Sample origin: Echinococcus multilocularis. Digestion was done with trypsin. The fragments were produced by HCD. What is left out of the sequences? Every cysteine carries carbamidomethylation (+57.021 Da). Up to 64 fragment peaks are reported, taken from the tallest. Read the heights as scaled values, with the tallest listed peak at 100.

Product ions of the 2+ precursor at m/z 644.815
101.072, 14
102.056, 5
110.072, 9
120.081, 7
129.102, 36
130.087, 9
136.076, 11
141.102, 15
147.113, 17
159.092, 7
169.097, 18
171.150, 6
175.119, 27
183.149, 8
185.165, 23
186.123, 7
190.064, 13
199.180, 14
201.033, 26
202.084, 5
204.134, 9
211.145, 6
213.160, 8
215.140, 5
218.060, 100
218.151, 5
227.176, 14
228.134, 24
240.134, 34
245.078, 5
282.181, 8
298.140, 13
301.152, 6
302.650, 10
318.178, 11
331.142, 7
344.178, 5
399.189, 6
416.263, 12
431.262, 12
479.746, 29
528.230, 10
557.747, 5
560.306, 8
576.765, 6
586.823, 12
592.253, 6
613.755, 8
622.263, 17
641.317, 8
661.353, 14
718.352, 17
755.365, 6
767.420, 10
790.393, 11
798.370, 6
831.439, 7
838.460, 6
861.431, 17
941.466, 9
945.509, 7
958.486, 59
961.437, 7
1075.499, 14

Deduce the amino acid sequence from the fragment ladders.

The precursor's neutral mass is 1287.615 Da, given m/z 644.815 and charge 2+.

y ladder as read from the C-terminus, with water plus a proton (19.018) as the base:
y1 147.113: +128.095 = K
y2 204.134: +57.021 = G
y3 318.178: +114.044 = N
y4 431.262: +113.084 = L/I
y5 560.306: +129.044 = E
y6 661.353: +101.047 = T
y7 790.393: +129.040 = E
y8 861.431: +71.038 = A
y9 958.486: +97.055 = P
From the final y ion to the whole peptide (MH+): 330.14 = a gap of unknown composition

b series, N-terminal end first, starting from the mass of a proton (1.007):
b2 218.060: +217.053 = a mass that would fit C(+57.02) + G
b3 331.142: +113.082 = L/I

Combined: [217.053]LPAETELNGK. These steps give only the mass of each gap. L stands for leucine or isoleucine, which have the same mass.

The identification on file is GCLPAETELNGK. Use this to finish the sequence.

Gap 217.053 -> GC(+57.02) (217.052)
Whole peptide: calculated 1287.613 Da, measured 1287.615.

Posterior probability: 99%
Fragment assignments: 102.056 [imm. E]; 129.102 [y1-H2O]; 130.087 [y1-NH3]; 147.113 [y1]; 186.123 [y2-H2O]; 190.064 [a2]; 204.134 [y2]; 218.060 [b2]; 282.181 [int LPA]; 298.140 [int PAE]; 301.152 [y3-NH3]; 318.178 [y3]; 331.142 [b3]; 399.189 [int PAET]; 431.262 [y4]; 479.746 [y9++]; 528.230 [int PAETE]; 560.306 [y5]; 641.317 [int PAETEL]; 661.353 [y6]; 790.393 [y7]; 861.431 [y8]; 941.466 [y9-NH3]; 958.486 [y9]